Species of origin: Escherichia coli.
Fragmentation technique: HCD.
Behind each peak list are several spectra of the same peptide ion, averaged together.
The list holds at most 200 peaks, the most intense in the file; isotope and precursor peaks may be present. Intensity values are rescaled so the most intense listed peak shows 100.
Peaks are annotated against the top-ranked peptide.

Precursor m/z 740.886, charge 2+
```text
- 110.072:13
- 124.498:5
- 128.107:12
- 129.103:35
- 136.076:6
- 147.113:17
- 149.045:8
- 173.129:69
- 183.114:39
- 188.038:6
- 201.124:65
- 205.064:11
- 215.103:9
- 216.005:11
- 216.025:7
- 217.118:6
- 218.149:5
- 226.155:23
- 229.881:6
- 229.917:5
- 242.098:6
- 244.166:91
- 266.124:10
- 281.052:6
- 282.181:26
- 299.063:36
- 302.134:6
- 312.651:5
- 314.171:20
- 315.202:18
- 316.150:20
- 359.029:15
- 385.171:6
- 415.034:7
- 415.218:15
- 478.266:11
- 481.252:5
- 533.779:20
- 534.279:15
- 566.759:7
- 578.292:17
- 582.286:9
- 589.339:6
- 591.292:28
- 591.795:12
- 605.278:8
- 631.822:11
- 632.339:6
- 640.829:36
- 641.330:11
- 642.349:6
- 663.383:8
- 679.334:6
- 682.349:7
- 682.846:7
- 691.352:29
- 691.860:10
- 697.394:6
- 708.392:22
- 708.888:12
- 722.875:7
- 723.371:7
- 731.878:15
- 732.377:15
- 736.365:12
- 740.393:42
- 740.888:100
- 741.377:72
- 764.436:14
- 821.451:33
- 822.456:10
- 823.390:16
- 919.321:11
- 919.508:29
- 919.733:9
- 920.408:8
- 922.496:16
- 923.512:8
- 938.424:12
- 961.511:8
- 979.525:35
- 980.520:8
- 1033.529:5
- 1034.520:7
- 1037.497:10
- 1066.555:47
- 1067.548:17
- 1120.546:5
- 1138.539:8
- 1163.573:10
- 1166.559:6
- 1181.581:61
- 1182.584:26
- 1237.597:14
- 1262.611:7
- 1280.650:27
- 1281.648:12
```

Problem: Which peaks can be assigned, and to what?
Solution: 147.113 y1 +K, 244.166 y2 +P, 315.202 y3 +A, 478.266 y4 +Y, 663.383 y6 +GK, 764.436 y7 +T, 821.451 y8 +G, 922.496 y9 +T, 979.525 y10 +G, 1066.555 y11 +S, 533.779 y11^2, 1181.581 y12 +D, 591.292 y12^2, 1280.650 y13 +V, 640.829 y13^2, 691.352 y14^2 +T, 201.124 b2 +VT, 415.218 b4 +VD, 1166.559 b12, 1237.597 b13 +A, 129.103 y1-H2O, 226.155 y2-H2O, 589.339 y5-NH3, 961.511 y10-H2O, 1163.573 y12-H2O, 582.286 y12-H2O^2, 631.822 y13-H2O^2, 682.349 y14-H2O^2, 183.114 b2-H2O, 282.181 b3-H2O, 173.129 a2, 731.878 prec-H2O^2, 732.377 prec-NH3^2, 740.888 prec^2, 215.103 internal-VD, 302.134 internal-VDS, 316.150 internal-TVD, 136.076 immonium Y, 534.279 y11^2 isotope, 591.795 y12^2 isotope, 641.330 y13^2 isotope, 682.846 y14-H2O^2 isotope, 691.860 y14^2 isotope, 741.377 prec^2 isotope, 822.456 y8 isotope, 923.512 y9 isotope, 980.520 y10 isotope, 1067.548 y11 isotope, 1182.584 y12 isotope, 1281.648 y13 isotope

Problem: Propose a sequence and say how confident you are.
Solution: {"VTVDSGTGTGKYAPK": 0.99}